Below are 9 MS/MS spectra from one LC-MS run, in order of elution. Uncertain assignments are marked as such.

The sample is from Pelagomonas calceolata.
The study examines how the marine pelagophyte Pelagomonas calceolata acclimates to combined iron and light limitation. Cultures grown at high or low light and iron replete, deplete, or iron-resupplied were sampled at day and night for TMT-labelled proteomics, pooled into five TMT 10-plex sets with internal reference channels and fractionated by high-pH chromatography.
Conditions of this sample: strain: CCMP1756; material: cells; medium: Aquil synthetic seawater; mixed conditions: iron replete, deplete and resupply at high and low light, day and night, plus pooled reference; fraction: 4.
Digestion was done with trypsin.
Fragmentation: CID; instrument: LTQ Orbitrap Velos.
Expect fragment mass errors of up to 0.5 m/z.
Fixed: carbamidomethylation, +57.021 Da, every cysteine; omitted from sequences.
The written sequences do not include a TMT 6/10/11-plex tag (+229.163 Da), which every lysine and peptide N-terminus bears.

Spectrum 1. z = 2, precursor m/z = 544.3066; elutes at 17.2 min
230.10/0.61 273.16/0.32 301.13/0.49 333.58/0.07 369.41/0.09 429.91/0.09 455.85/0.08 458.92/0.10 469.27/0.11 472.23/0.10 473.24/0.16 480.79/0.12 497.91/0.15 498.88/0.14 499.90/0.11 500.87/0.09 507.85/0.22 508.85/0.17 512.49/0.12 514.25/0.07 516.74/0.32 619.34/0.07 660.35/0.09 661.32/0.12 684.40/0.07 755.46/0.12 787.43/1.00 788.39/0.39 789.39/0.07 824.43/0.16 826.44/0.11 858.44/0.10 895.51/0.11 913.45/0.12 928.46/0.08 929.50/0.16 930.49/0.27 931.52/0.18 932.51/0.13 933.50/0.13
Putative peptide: APAAGSAASR
Confidence in the match: 80%
Runners-up: another sequence or form (confidence 20%)
Labelled peaks:
a_1	273.16
b_1	301.13
b_3	469.27
y_5-H2O	473.24
y_7	619.34
b_6	684.40
b_7	755.46
y_9	787.43
y_9 13C	788.39
b_8	826.44
b_9-H2O	895.51
b_9	913.45

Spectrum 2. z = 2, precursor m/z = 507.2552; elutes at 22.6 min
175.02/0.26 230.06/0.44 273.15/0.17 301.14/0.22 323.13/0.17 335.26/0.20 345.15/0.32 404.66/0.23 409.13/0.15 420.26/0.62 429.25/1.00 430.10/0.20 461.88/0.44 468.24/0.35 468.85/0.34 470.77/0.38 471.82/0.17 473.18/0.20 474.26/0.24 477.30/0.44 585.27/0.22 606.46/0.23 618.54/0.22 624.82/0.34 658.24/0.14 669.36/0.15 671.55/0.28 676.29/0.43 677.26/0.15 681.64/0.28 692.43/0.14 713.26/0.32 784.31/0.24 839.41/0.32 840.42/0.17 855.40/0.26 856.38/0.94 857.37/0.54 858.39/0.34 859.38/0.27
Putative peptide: AGASCYR
Confidence in the match: 30%
Runners-up: another sequence or form (confidence 70%)
Labelled peaks:
y_1	175.02
a_1	273.15
b_1	301.14
b_3	429.25
b_3 13C	430.10
y_4	585.27
b_5-H2O	658.24
b_5	676.29
b_5 13C	677.26
y_6	713.26
b_6	839.41
b_6 13C	840.42

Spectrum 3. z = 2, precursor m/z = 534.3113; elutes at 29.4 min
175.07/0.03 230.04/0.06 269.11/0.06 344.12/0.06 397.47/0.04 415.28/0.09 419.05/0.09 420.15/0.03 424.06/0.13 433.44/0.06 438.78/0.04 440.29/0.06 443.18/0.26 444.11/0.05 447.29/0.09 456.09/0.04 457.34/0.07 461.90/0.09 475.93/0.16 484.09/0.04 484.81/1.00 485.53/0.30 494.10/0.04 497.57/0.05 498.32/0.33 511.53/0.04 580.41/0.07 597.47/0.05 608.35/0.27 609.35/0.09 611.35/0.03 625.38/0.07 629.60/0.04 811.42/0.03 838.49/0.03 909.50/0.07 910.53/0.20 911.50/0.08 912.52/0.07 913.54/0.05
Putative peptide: ARPAPGGGGV
Confidence in the match: 80%
Runners-up: another sequence or form (confidence 20%)
Labelled peaks:
y_2	175.07
b_7(2+)	419.05
b_2-NH3	440.29
y_6	443.18
y_6 13C	444.11
b_8(2+)	447.29
b_2	457.34
b_9(2+)	475.93
a_4	597.47
b_4-NH3	608.35
b_4-NH3 13C	609.35
y_8	611.35
b_4	625.38

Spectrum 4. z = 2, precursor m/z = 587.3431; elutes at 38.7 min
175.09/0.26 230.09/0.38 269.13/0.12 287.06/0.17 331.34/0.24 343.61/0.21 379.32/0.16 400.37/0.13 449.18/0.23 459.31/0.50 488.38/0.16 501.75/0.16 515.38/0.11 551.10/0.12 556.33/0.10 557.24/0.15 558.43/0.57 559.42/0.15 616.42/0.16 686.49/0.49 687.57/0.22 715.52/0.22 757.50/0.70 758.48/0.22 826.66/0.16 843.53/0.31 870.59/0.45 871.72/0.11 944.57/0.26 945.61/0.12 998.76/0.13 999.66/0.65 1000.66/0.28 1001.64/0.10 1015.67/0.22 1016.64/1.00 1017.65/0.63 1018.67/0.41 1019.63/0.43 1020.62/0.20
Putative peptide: TQVQALER
Confidence in the match: 99%
PTMs: only the fixed ones
Precursor error: +0.0 ppm
Share of listed intensity explained: 51%
Backbone bonds with an ion: 7 of 7
Protein match: 3-isopropylmalate dehydratase (PCAL00307_LOCUS10087, A0A7S4E7L2)
Species: Pelagomonas calceolata
Labelled peaks:
y_1	175.09
b_1	331.34
y_3-NH3	400.37
b_2	459.31
y_4	488.38
b_3	558.43
b_3 13C	559.42
y_5	616.42
b_4	686.49
b_4 13C	687.57
y_6	715.52
b_5	757.50
b_5 13C	758.48
y_7	843.53
b_6	870.59
b_6 13C	871.72
b_7	999.66
b_7 13C	1000.66

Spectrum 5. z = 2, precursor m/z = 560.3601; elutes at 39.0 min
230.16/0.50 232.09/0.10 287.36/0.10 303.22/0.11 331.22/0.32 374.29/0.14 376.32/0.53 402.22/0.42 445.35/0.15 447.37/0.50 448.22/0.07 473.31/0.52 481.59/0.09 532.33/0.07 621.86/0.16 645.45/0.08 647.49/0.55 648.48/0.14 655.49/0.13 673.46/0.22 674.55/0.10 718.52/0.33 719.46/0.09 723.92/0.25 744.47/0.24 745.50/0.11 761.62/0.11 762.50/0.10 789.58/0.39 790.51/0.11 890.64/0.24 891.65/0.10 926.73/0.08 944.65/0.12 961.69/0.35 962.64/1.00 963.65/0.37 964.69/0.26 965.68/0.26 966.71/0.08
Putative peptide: TAASLAK
Confidence in the match: 80%
Runners-up: another sequence or form (confidence 20%)
Labelled peaks:
a_1	303.22
b_1	331.22
a_2	374.29
y_1	376.32
b_2	402.22
a_3	445.35
y_2	447.37
y_2 13C	448.22
b_3	473.31
a_4	532.33
a_5	645.45
y_4	647.49
y_4 13C	648.48
b_5-H2O	655.49
b_5	673.46
b_5 13C	674.55
y_5	718.52
y_5 13C	719.46
b_6	744.47
b_6 13C	745.50
y_6	789.58
y_6 13C	790.51

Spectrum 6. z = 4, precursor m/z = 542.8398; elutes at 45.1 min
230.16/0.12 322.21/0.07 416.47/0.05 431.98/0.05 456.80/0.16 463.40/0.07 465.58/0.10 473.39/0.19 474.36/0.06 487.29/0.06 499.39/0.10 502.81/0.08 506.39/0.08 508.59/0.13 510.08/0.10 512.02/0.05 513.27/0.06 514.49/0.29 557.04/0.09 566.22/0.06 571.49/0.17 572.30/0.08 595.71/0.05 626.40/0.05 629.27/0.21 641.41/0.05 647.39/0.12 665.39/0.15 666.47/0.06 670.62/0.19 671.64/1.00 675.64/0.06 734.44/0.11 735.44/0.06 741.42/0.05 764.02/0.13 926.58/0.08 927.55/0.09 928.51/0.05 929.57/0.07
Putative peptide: SVARPGDDVLKVPK
Confidence in the match: 99%
PTMs: only the fixed ones
Precursor error: +0.2 ppm
Share of listed intensity explained: 31%
Backbone bonds with an ion: 7 of 13
Protein match: cGMP-dependent protein kinase (PCAL00307_LOCUS21404, A0A7S4A749)
Species: Pelagomonas calceolata
Labelled peaks:
b_4(2+)	322.21
b_7(2+)	456.80
y_4(2+)	465.58
y_2	473.39
y_2 13C	474.36
b_3	487.29
b_8(2+)	514.49
y_6(2+)	571.49
b_4-NH3	626.40
y_7(2+)	629.27
y_13(2+)	926.58
y_4	929.57

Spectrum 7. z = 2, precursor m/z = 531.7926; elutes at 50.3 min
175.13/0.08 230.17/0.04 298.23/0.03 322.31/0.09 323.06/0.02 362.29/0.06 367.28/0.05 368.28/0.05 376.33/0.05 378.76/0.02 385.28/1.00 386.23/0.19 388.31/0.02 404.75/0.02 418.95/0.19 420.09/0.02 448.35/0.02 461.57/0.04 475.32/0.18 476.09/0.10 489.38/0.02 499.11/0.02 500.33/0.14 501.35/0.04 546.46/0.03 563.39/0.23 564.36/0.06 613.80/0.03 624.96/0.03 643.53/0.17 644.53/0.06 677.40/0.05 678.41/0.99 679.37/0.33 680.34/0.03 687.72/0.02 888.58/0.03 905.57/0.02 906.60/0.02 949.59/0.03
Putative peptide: AFDDPLR
Confidence in the match: 65%
Runners-up: another sequence or form (confidence 35%)
Labelled peaks:
y_1	175.13
y_3-H2O	367.28
y_3-NH3	368.28
y_3	385.28
y_3 13C	386.23
b_2	448.35
y_4	500.33
y_4 13C	501.35
b_3	563.39
b_3 13C	564.36
b_4	678.41
b_4 13C	679.37
b_6	888.58

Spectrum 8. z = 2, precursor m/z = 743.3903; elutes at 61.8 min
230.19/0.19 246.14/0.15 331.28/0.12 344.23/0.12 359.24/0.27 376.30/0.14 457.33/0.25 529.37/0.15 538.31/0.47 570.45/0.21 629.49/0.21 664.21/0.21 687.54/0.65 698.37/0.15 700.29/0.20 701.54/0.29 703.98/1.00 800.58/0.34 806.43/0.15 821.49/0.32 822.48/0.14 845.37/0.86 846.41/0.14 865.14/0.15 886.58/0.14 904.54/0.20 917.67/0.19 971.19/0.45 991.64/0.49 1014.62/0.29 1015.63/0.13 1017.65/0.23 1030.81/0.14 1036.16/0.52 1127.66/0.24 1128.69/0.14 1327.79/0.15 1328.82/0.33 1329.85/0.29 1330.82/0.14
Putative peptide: ELGASCGLFFR
Confidence in the match: 85%
Runners-up: another sequence or form (confidence 15%)
PTMs: only the fixed ones
Precursor error: +0.8 ppm
Share of listed intensity explained: 23%
Backbone bonds with an ion: 7 of 10
Labelled peaks:
a_1	331.28
b_1	359.24
b_3	529.37
b_5	687.54
y_7	886.58
b_7	904.54
y_9	1014.62
y_9 13C	1015.63
b_8	1017.65
y_10	1127.66
y_10 13C	1128.69

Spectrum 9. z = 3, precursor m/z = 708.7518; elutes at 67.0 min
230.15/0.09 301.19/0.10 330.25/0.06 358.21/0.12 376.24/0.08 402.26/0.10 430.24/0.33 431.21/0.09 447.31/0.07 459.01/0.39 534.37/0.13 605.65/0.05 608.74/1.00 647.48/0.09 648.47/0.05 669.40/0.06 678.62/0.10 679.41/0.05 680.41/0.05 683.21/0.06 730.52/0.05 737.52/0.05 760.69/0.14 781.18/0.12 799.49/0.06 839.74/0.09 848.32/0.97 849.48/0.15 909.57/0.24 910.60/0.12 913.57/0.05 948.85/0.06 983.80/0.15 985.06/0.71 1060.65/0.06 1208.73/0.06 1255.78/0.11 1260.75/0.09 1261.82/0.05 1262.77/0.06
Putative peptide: no peptide assigned